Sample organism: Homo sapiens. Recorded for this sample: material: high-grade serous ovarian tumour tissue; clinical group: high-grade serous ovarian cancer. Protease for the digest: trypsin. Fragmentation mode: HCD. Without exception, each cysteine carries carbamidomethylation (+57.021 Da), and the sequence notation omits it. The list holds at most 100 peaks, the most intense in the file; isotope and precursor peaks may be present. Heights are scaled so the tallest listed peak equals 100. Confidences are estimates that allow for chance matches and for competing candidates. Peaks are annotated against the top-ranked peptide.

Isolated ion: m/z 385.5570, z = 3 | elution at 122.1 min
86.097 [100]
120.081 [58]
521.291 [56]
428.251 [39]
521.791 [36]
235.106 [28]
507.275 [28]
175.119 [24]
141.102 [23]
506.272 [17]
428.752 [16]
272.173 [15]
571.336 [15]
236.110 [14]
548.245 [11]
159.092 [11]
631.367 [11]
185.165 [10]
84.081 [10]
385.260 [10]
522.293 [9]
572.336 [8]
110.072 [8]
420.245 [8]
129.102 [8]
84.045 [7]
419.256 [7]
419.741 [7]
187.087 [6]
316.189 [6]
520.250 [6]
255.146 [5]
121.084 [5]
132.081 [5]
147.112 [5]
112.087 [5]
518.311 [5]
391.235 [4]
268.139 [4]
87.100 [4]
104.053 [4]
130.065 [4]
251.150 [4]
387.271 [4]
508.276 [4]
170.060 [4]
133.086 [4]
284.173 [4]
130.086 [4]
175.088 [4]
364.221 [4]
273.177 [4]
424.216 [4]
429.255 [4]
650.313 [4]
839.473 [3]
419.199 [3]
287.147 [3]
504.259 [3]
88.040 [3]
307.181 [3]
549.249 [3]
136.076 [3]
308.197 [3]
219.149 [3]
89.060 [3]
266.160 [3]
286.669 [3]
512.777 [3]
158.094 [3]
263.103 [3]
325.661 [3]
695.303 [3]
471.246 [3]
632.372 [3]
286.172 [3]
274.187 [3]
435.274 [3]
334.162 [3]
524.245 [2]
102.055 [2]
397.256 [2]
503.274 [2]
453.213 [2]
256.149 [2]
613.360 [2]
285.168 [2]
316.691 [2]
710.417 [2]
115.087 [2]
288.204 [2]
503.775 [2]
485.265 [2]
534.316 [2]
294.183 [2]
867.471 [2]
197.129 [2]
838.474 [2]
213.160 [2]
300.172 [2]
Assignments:
175.12 y1 +R
288.20 y2 +L
571.34 y4 +PW
286.17 y4²⁺
364.22 y5²⁺ +R
428.25 y6²⁺ +Q
521.29 y7²⁺ +W
300.17 b2 +LW
867.47 b6
158.09 y1-NH3
710.42 y5-NH3
838.47 y6-NH3
419.74 y6-NH3²⁺
512.78 y7-NH3²⁺
272.17 a2
839.47 a6
471.25 internal WQR
84.05 imm Q-NH3
86.10 imm L/I
112.09 imm R-NH3
159.09 imm W
87.10 imm L/I isotope
273.18 a2 isotope
428.75 y6²⁺ isotope
429.26 y6²⁺ 2nd isotope
521.79 y7²⁺ isotope
522.29 y7²⁺ 2nd isotope
572.34 y4 isotope
Rank 1: LWQRPWLR, almost certain
Mods: none
Molecular formula: C56H83N17O10
Monoisotopic mass: 1153.6509 Da
Precursor mass error: -1.5 ppm
Intensity explained: 47%
From protein: 2-oxoglutarate and iron-dependent oxygenase domain-containing protein 3 (OGFOD3, Q6PK18)
Location: 38-45
Organism: Homo sapiens